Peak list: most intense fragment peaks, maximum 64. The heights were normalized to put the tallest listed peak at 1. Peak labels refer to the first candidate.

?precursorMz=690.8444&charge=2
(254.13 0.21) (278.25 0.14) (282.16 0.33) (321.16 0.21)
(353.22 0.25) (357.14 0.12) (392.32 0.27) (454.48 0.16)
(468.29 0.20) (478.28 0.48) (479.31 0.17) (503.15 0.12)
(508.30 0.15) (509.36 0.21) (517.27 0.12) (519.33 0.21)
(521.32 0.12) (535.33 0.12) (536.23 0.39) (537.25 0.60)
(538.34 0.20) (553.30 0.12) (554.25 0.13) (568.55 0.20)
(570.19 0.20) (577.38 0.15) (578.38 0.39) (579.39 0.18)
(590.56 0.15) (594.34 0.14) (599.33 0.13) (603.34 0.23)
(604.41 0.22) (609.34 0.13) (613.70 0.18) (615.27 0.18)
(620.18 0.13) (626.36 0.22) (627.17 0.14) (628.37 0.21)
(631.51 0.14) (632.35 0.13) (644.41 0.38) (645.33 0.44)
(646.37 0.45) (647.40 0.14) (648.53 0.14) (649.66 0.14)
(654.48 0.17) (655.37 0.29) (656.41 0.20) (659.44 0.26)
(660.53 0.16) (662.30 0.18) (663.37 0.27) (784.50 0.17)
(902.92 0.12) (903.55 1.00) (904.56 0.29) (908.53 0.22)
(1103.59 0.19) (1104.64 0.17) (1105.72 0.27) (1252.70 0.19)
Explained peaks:
278.25 → y(2)+
903.55 → y(8)+
1105.72 → y(10)+
553.30 → y(10)++
1252.70 → y(11)+
478.28 → b(4)+
1103.59 → b(10)+
479.31 → b(4)+ isotope
904.56 → y(8)+ isotope
1104.64 → b(10)+ isotope
Call: KFSDPVVQSDMK, probable
Mods: none
Elemental formula: C60H97N15O20S
Theoretical neutral mass: 1379.6755 Da
Explained intensity: 21%
Backbone bonds with an ion: 4 of 11
Residues whose order the peaks leave open: S3-D4, P5-D10, M11-K12

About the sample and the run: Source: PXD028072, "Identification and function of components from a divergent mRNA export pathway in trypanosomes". The sample under study is from Trypanosoma cruzi Dm28c. The digestion used trypsin. Spectra from LTQ Orbitrap XL ETD. Fragment masses are of low resolution, good to about 0.5 m/z.